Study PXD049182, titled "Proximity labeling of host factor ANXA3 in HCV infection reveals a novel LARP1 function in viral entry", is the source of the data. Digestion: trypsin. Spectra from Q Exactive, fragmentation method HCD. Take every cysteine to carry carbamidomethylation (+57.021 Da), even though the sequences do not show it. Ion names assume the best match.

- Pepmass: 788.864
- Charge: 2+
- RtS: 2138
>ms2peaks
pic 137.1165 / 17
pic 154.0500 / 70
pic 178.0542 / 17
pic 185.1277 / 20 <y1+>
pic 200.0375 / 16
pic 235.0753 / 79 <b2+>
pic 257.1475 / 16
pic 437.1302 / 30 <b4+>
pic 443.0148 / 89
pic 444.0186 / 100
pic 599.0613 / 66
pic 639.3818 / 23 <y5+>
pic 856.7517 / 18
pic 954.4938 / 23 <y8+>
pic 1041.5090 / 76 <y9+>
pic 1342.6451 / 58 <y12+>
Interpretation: SM(+15.99)SDVSAEDVQNLR(+10.01), fairly confident
Chemical formula: C55[13C]6H103N15[15N]4O27S | Calculated monoisotopic mass: 1575.7074 Da | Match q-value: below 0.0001 | Observed mass: 1575.713 Da